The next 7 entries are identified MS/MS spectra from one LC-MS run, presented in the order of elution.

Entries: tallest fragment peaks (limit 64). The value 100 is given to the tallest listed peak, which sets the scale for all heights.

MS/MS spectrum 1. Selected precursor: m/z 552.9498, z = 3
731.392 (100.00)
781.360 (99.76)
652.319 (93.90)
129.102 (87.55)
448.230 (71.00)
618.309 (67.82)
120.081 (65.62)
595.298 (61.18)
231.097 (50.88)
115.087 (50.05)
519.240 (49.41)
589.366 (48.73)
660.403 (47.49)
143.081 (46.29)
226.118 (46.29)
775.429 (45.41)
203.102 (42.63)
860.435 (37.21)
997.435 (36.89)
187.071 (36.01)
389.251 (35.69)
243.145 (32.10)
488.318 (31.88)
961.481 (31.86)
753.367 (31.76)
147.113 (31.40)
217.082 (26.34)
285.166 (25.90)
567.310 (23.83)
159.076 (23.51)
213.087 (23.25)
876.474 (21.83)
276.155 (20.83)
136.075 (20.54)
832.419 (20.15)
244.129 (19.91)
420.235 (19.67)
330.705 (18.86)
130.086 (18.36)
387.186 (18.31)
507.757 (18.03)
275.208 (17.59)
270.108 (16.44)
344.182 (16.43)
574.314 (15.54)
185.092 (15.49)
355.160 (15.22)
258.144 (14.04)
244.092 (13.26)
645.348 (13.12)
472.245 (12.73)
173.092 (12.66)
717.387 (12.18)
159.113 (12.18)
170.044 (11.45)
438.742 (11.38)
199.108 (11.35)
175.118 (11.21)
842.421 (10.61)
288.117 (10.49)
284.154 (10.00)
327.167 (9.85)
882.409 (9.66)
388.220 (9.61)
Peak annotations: imm. F at 120.081, y1-H2O at 129.102, y1-NH3 at 130.086, imm. Y at 136.075, y1 at 147.113, int GE-CO at 159.076, int AT at 173.092, int GE at 187.071, int ET-CO at 203.102, int ET-H2O at 213.087, int TD at 217.082, int ET at 231.097, int NK at 243.145, int GET-H2O at 270.108, y2 at 275.208, b2 at 285.166, int GET at 288.117, y6^2 at 330.705, int DATV at 387.186, y7^2 at 388.220, y3 at 389.251, a3 at 420.235, y8^2 at 438.742, b3 at 448.230, y4 at 488.318, y5 at 589.366, b4 at 595.298, b5 at 652.319, y6 at 660.403, a6 at 753.367, y7 at 775.429, b6 at 781.360, y8 at 876.474, b7 at 882.409, b8 at 997.435
First choice: RQYFGETDATVNKK
Conf.: 0.99
Intensity explained: 63%

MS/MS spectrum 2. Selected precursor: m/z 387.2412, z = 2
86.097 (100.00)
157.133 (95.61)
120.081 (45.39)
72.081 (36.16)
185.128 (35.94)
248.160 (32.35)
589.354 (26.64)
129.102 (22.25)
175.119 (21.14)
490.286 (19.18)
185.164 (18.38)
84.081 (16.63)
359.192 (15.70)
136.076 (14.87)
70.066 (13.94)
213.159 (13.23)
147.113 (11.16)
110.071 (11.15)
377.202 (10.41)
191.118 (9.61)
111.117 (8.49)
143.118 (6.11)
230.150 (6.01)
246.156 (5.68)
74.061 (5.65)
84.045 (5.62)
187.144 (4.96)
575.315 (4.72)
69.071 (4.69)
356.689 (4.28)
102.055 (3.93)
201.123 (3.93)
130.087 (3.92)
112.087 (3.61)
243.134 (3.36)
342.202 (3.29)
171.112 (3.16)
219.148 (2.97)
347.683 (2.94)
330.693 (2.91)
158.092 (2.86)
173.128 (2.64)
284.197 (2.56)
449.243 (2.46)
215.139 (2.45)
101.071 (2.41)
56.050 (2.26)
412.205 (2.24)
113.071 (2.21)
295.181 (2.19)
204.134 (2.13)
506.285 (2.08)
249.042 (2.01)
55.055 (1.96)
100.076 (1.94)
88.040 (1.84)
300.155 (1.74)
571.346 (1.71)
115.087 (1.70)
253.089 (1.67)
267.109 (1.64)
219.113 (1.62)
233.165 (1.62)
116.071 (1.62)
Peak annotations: imm. V at 72.081, imm. T at 74.061, imm. E-H2O at 84.045, imm. K-NH3 at 84.081, imm. L/I at 86.097, imm. E at 102.055, y1-H2O at 129.102, y1-NH3 at 130.087, y1 at 147.113, a2 at 157.133, b2 at 185.128, int LV-CO at 185.164, int LV at 213.159, int IE-CO at 215.139, y2-H2O at 230.150, int IE at 243.134, y2 at 248.160, b3 at 284.197, y5^2 at 295.181, int VIE at 342.202, y3-H2O at 359.192, y3 at 377.202, y4 at 490.286, y5-H2O at 571.346, y5 at 589.354
First choice: ALVIETK
Conf.: 0.99
Intensity explained: 70%

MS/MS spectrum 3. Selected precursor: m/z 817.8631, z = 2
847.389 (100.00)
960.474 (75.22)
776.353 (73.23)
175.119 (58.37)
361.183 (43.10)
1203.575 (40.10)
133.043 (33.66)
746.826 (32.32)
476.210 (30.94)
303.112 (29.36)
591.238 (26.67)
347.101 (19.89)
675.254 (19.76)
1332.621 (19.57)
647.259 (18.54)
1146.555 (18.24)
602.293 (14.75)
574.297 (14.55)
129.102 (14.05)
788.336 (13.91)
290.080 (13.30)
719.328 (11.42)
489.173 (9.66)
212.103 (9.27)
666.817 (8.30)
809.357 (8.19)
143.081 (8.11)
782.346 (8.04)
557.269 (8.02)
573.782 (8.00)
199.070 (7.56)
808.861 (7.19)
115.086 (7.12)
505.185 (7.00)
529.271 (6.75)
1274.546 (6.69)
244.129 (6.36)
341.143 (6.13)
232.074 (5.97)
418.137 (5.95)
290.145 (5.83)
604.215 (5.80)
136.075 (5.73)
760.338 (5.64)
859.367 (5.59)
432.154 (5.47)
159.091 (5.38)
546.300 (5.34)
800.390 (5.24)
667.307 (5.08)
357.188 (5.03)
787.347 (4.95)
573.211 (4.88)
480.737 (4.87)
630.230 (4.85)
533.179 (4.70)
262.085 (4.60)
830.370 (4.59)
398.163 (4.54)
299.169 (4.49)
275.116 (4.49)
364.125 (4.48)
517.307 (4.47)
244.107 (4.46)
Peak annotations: a2 at 115.086, imm. C(cam) at 133.043, b2 at 143.081, imm. W at 159.091, y1 at 175.119, int AC(cam) at 232.074, int GW at 244.107, int KD at 244.129, int C(cam)E-CO at 262.085, a3 at 275.116, int C(cam)E at 290.080, y2 at 290.145, b3 at 303.112, int C(cam)EG at 347.101, y3 at 361.183, int AC(cam)EG at 418.137, b4 at 432.154, y4 at 476.210, y9^2 at 480.737, b5 at 489.173, int C(cam)EGW at 533.179, y10^2 at 573.782, y5 at 591.238, y11^2 at 602.293, a6 at 647.259, y12^2 at 666.817, b6 at 675.254, y6 at 719.328, y13^2 at 746.826, y7 at 776.353, y14^2 at 782.346, b7 at 788.336, prec-H2O^2 at 808.861, prec-NH3^2 at 809.357, y8-NH3 at 830.370, y8 at 847.389, b8 at 859.367, y9 at 960.474, y10 at 1146.555, y11 at 1203.575, b12 at 1274.546, y12 at 1332.621
First choice: AAC(cam)EGWLAGKDDADR
Conf.: 0.99
Intensity explained: 85%

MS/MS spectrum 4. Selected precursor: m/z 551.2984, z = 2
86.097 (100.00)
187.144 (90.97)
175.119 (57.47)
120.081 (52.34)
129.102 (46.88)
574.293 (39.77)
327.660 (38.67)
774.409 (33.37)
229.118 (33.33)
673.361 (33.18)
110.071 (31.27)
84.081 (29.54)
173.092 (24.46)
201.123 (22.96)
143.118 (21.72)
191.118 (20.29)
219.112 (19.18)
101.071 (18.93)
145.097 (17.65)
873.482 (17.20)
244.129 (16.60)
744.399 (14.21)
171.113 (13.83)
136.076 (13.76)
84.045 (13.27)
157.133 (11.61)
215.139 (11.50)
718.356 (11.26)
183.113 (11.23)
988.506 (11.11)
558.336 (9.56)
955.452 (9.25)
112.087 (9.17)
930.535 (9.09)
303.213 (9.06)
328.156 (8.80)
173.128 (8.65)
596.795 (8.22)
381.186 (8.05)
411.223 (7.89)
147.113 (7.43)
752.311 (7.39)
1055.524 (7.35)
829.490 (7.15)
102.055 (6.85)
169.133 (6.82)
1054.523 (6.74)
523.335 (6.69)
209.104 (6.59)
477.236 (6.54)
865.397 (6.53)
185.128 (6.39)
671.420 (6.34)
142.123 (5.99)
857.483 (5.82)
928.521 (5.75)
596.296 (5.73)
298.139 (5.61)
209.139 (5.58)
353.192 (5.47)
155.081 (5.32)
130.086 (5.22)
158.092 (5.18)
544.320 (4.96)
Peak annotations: imm. E-H2O at 84.045, imm. L/I at 86.097, imm. E at 102.055, imm. R-NH3 at 112.087, y1-NH3 at 158.092, y1 at 175.119, a2 at 201.123, b2 at 229.118, b4-H2O at 411.223, y5 at 574.293, y6 at 673.361, y7 at 774.409, y8 at 873.482, y9 at 988.506
First choice: IDVTVGENVR
Conf.: 0.99
Intensity explained: 35%

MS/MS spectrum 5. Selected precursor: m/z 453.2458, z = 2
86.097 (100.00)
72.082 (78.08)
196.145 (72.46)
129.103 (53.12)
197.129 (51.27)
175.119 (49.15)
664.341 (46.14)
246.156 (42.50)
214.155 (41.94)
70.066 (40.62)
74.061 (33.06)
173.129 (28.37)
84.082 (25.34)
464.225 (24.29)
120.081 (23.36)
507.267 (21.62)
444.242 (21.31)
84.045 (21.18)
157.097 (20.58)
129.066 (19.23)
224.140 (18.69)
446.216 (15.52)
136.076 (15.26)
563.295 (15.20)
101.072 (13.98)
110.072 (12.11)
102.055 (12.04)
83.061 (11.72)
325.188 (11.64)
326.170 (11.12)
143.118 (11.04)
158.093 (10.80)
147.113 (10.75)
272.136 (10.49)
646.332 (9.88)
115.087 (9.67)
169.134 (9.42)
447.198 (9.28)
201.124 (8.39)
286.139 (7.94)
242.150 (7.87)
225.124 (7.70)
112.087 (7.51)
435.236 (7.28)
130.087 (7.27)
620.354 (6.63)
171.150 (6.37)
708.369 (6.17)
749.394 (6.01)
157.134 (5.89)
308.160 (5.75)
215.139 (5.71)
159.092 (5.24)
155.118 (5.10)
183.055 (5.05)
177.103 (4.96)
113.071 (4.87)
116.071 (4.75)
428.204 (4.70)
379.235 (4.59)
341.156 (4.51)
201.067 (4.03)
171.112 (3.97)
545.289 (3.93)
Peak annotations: imm. V at 72.082, imm. E-H2O at 84.045, imm. L/I at 86.097, imm. E at 102.055, imm. R-NH3 at 112.087, imm. F at 120.081, a2 at 129.103, b2 at 157.097, y1-NH3 at 158.093, y1 at 175.119, int IGA at 242.150, b3 at 286.139, prec-H2O^2 at 444.242, y5 at 507.267, y6 at 620.354, y7 at 749.394
First choice: GVEIGAGFR
Conf.: 0.99
Intensity explained: 38%

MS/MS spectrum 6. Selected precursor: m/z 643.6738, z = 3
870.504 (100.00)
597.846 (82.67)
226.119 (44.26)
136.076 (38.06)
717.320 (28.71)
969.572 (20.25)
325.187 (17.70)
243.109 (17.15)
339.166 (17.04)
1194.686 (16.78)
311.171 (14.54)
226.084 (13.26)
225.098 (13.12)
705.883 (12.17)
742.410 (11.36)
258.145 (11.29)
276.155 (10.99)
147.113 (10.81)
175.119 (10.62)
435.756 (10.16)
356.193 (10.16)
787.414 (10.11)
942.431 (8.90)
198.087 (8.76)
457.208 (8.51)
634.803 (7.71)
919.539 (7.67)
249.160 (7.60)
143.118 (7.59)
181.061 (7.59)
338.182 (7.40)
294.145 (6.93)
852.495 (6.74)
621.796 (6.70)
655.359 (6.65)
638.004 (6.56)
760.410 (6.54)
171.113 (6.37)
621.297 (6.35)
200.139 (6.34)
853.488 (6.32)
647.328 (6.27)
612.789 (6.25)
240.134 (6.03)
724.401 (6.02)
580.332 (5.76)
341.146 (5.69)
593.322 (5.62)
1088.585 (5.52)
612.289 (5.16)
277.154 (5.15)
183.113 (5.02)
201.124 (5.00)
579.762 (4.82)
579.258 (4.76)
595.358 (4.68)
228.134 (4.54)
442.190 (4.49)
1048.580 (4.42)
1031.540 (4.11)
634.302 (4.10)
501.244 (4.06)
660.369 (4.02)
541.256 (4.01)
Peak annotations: imm. Y at 136.076, y1 at 147.113, int NL-CO at 200.139, b2-H2O at 225.098, b2-NH3 at 226.084, int PQ at 226.119, int NL at 228.134, b2 at 243.109, int LY-CO at 249.160, y2-H2O at 258.145, y2 at 276.155, int LY at 277.154, int PQV at 325.187, b3-H2O at 338.182, b3-NH3 at 339.166, int DPQ at 341.146, b3 at 356.193, y7^2 at 435.756, int TDPQ at 442.190, b4-H2O at 501.244, int PIRVE at 595.358, y10^2 at 597.846, prec-NH3^3 at 638.004, y11^2 at 655.359, y5 at 660.369, y12^2 at 705.883, b6-H2O at 717.320, int PIRVEE at 724.401, y13^2 at 787.414, y7-H2O at 852.495, y7 at 870.504, b8-H2O at 942.431, y8 at 969.572, y10 at 1194.686
First choice: QNLYTDPQVPIRVEEK
Conf.: 0.99
Intensity explained: 74%

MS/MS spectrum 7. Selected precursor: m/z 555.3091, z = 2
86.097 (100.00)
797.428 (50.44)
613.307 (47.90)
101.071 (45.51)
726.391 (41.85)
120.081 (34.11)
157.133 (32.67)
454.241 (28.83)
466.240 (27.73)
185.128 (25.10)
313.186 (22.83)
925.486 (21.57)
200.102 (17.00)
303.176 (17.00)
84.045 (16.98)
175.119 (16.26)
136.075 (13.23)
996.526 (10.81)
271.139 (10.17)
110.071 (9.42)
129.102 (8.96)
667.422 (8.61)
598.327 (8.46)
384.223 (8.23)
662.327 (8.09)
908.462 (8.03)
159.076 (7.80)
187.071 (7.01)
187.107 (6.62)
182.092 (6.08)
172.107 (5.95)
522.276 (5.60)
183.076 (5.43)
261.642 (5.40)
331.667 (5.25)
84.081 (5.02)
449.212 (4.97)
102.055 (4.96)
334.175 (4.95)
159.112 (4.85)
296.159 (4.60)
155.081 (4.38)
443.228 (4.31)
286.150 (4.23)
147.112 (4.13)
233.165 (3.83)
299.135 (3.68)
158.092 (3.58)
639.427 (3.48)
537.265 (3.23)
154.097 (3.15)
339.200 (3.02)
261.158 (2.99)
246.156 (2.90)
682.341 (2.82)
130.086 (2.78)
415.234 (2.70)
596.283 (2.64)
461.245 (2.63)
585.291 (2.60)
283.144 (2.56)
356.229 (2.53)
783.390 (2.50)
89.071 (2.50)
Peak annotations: imm. Q-NH3 at 84.045, imm. L/I at 86.097, imm. Q at 101.071, imm. F at 120.081, imm. Y at 136.075, a2 at 157.133, y1-NH3 at 158.092, int AQ-CO at 172.107, y1 at 175.119, b2 at 185.128, int AQ at 200.102, int LF-CO at 233.165, y2 at 246.156, int LF at 261.158, int AQA at 271.139, y3-NH3 at 286.150, b3-NH3 at 296.159, y3 at 303.176, b3 at 313.186, a4 at 356.229, b4 at 384.223, y4-NH3 at 449.212, y4 at 466.240, y5-NH3 at 596.283, y5 at 613.307, y6 at 726.391, y7 at 797.428, y8-NH3 at 908.462, y8 at 925.486, y9 at 996.526
First choice: LAQALFYGAR
Conf.: 0.99
Intensity explained: 76%

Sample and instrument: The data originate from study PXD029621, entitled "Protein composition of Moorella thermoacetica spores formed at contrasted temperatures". The sample was sourced from Moorella thermoacetica ATCC 39073. Sample details: strain: ATCC 39073; material: spores; treatment: sporulation at 55 °C; medium: meat liver agar; extract: total spore protein extract. The protease here was trypsin. Spectra were acquired by HCD fragmentation; the instrument was Exactive Plus.